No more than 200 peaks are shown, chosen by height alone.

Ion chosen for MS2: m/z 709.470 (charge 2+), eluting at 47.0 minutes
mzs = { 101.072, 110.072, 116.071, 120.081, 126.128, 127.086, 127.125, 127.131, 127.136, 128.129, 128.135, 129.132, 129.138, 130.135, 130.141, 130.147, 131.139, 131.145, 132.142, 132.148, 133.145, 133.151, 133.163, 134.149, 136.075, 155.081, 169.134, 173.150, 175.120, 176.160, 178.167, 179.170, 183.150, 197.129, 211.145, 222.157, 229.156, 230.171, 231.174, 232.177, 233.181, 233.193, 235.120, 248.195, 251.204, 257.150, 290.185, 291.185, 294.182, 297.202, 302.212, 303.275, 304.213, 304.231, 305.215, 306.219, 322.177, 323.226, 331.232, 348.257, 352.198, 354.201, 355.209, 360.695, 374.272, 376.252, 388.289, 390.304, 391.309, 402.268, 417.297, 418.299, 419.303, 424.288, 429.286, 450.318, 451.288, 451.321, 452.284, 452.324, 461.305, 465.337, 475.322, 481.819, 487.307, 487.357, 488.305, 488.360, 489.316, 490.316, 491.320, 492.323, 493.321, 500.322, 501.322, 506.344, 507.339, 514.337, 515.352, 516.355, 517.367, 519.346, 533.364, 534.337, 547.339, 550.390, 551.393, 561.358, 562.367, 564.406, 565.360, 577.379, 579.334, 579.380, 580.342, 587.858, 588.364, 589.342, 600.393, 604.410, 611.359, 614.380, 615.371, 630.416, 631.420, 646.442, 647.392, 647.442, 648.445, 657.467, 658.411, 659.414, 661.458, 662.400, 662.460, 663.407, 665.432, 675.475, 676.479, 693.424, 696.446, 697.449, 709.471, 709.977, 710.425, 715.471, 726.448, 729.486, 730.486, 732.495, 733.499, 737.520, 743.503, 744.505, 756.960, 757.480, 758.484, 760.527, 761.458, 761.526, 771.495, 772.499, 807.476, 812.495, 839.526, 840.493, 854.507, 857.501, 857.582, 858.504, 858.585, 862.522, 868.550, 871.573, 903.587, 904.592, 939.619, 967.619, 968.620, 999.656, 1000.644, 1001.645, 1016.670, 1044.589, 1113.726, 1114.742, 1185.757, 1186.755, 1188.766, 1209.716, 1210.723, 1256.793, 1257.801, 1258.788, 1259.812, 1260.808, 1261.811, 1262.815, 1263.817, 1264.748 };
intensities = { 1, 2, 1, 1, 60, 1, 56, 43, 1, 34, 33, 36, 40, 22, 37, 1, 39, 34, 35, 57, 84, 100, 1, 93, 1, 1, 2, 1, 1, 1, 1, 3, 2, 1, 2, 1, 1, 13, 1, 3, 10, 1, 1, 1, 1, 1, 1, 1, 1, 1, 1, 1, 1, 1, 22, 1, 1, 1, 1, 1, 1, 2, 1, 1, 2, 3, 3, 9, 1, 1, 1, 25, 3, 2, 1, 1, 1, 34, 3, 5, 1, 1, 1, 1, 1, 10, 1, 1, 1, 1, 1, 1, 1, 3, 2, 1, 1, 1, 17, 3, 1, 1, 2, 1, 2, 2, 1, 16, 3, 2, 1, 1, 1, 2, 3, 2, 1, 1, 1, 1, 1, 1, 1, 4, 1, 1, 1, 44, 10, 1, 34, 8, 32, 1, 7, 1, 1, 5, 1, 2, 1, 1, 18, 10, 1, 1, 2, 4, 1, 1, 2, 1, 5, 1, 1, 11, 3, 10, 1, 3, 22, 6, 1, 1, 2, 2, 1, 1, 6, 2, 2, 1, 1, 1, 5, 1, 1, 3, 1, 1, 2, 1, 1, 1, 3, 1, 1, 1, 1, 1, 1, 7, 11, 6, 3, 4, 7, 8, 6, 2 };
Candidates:
1. (tmtpro)-LE(me)PVPLK(tmtpro)	90%
Modifications: a TMTpro tag on the N-terminus, methylation on E2 and a TMTpro tag on K7; Intensity explained: 76%; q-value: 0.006; Observed mass: 1416.925 Da
Ions assigned: reporter ion 126.128, reporter ion 127.125, reporter ion 127.131, reporter ion 127.136, reporter ion 128.129, reporter ion 128.135, reporter ion 129.132, reporter ion 129.138, reporter ion 130.135, reporter ion 130.141, reporter ion 130.147, reporter ion 131.139, reporter ion 131.145, reporter ion 132.142, reporter ion 132.148, reporter ion 133.145, reporter ion 133.151, reporter ion 134.149, internal-PVP 294.182, tag ion 305.215, tag ion M+1 306.219, a1 390.304, a1 M+1 391.309, b1 418.299, b1 M+1 419.303, y1 451.321, y1 M+1 452.324, a2 533.364, b2 561.358, b2 M+1 562.367, y2 564.406, a3 630.416, a3 M+1 631.420, b3 658.411, b3 M+1 659.414, y3 661.458, y3 M+1 662.460, precursor²⁺ 709.471, precursor²⁺ M+1 709.977, a4 729.486, a4 M+1 730.486, y4-NH3 743.503, y4-NH3 M+1 744.505, b4 757.480, b4 M+1 758.484, y4 760.527, y4 M+1 761.526, y5 857.582, y5 M+1 858.585, a6 939.619, b6 967.619, b6 M+1 968.620, y6 1000.644, y6 M+1 1001.645

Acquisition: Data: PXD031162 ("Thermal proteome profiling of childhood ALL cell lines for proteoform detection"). Sample from Homo sapiens. Enzyme: trypsin. Which instrument and fragmentation? Q Exactive HF and HCD.